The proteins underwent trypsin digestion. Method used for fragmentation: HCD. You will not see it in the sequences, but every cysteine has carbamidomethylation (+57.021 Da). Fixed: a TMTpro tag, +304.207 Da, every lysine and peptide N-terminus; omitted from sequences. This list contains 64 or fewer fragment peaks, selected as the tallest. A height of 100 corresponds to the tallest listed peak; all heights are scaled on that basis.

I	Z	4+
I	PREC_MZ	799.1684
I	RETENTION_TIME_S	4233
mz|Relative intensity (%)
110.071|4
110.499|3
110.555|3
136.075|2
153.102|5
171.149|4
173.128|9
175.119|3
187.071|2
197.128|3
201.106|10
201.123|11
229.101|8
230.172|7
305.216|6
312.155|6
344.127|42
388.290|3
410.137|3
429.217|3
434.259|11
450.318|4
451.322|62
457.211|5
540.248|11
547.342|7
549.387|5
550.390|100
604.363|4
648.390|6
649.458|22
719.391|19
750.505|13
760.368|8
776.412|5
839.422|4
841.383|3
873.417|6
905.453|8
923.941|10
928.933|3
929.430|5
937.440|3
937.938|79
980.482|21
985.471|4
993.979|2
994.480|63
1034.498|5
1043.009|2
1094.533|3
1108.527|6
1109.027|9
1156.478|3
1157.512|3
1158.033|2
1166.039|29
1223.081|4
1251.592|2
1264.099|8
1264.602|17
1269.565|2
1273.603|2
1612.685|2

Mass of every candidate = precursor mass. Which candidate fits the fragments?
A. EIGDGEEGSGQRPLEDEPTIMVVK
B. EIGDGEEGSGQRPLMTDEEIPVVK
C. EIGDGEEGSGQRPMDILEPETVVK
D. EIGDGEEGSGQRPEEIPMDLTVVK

Final answer: D, EIGDGEEGSGQRPEEIPMDLTVVK.

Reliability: secure, 99%
Peak assignments: y1 +K (451.322); y2 +V (550.390); y3 +V (649.458); y4 +T (750.505); b1 +E (434.259); b2 +I (547.342); b3 +G (604.363); b4 +D (719.391); b5 +G (776.412); b6 +E (905.453); b7 +E (1034.498); b12++ (760.368); b14++ +PE (873.417); b15++ +E (937.938); b16++ +I (994.480); b17++ +P (1043.009); b18++ +M (1108.527); b19++ +D (1166.039); b15-H2O++ (928.933); b15-NH3++ (929.430); b16-H2O++ (985.471); b21-H2O++ (1264.099); b21-NH3++ (1264.602); int. TV-CO (173.128); int. GE (187.071); int. PM-CO (201.106); int. TV (201.123); int. PM (229.101); int. PMD (344.127); int. IPMD (457.211); cleaved tag (305.216); b18++ 13C (1109.027)